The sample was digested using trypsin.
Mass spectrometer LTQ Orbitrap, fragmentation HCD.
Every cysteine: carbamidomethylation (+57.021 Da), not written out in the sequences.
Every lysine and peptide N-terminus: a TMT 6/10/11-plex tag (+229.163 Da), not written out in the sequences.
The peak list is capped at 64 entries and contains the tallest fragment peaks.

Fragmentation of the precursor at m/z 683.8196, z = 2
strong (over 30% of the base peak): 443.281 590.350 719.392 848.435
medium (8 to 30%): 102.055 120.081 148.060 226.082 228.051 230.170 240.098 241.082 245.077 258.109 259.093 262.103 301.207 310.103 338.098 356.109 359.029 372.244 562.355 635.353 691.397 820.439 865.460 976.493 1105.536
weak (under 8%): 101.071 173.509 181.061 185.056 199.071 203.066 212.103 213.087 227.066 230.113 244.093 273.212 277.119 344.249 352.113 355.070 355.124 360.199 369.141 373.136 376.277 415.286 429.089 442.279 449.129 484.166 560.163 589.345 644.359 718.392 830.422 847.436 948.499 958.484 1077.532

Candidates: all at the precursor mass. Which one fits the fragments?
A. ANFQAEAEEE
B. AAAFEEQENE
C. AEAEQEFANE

B, peptide AAAFEEQENE.

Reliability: 99%
Fragment matches:
| m/z | ion |
|---|---|
| 719.39 | b5 |
| 590.35 | b4 |
| 443.28 | b3 |
| 848.44 | b6 |
| 102.06 | immonium E |
| 240.10 | internal-EQ-H2O |
| 976.49 | b7 |
| 372.24 | b2 |
| 241.08 | internal-EE-H2O |
| 245.08 | y2-NH3 |
| 262.10 | y2 |
| 258.11 | internal-EQ |
| 691.40 | a5 |
| 301.21 | b1 |
| 120.08 | immonium F |
| 820.44 | a6 |
| 562.36 | a4 |
| 230.17 | intact tag |
| 148.06 | y1 |
| 1105.54 | b8 |
| 259.09 | internal-EE |
| 415.29 | a3 |
| 101.07 | immonium Q |
| 948.50 | a7 |
| 244.09 | y2-H2O |
| 373.14 | y3-H2O |
| 277.12 | internal-FE |
| 830.42 | b6-H2O |
| 344.25 | a2 |
| 273.21 | a1 |
| 230.11 | internal-EQ-CO |
| 958.48 | b7-H2O |